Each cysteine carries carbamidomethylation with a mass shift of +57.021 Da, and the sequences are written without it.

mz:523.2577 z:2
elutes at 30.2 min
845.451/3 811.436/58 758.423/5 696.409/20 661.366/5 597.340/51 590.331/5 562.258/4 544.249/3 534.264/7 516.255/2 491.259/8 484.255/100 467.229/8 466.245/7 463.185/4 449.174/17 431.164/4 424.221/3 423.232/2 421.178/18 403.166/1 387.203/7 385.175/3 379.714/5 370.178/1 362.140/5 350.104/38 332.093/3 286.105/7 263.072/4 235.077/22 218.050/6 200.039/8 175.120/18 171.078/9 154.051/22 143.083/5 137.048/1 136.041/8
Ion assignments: 171.078 = b2-CH4SO; 175.120 = y1; 235.077 = b2; 263.072 = internal-M[Oxidation]D; 286.105 = b3-CH4SO; 332.093 = b3-H2O; 350.104 = b3; 362.140 = internal-M[Oxidation]DV; 370.178 = y3-NH3; 385.175 = b4-CH4SO; 387.203 = y3; 421.178 = a4; 431.164 = b4-H2O; 449.174 = b4; 466.245 = y4-H2O; 467.229 = y4-NH3; 484.255 = y4; 491.259 = p-CH4SO(2+); 534.264 = a5; 544.249 = b5-H2O; 562.258 = b5; 597.340 = y5; 696.409 = y6; 811.436 = y7
Candidate: SM[Oxidation]DVLPPDR
How sure: 0.99
Mods: oxidation on M2 | Molecular formula: C43H72N12O16S | Bond coverage: 6 of 8 | Protein match: Receptor-type tyrosine-protein phosphatase U (PTPRU, Q92729) | Protein positions: 1209-1217 | Stretches of unproven order: S1-M2, P7-D8

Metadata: Organism of origin: Homo sapiens. The sample was digested using trypsin. Fragmented using HCD.